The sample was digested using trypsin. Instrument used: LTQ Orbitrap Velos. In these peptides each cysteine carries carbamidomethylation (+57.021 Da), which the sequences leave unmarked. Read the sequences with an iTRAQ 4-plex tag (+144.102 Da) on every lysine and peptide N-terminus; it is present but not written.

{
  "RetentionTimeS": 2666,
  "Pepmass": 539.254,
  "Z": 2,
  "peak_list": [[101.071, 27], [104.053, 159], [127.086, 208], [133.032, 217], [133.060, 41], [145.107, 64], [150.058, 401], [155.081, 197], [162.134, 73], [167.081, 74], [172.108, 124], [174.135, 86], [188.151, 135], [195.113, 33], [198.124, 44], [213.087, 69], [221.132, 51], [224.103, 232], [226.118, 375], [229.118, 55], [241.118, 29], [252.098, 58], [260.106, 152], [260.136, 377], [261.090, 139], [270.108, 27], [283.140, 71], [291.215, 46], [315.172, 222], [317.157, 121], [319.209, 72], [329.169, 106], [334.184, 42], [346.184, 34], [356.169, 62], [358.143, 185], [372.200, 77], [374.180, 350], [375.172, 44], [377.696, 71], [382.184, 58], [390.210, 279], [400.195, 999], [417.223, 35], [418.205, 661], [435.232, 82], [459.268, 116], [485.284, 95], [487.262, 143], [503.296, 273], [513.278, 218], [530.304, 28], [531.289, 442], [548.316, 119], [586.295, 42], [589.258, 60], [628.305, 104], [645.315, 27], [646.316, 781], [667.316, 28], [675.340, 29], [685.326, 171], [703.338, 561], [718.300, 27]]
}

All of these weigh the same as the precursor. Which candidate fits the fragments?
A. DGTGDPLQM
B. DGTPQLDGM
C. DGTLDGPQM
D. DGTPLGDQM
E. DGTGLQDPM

C, i.e. DGTLDGPQM. b and y ions matched to peaks: 4 for A, 4 for B, 8 for C, 4 for D and 4 for E.

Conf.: 99%
Annotated peaks: 400.195 [b_3-H2O], 646.316 [b_5], 418.205 [b_3], 703.338 [b_6], 531.289 [b_4], 150.058 [y_1], 260.136 [b_1], 226.118 [PQ internal], 390.210 [a_3], 503.296 [a_4], 513.278 [b_4-H2O], 127.086 [GP-CO internal], 155.081 [GP internal], 358.143 [y_3-NH3], 685.326 [b_6-H2O], 104.053 [imm M], 260.106 [y_2-H2O], 261.090 [y_2-NH3], 317.157 [b_2], 628.305 [b_5-H2O], 283.140 [GPQ internal], 145.107 [tag ion], 229.118 [LD internal], 198.124 [PQ-CO internal], 375.172 [y_3], 675.340 [a_6], 101.071 [imm Q], 270.108 [DGP internal]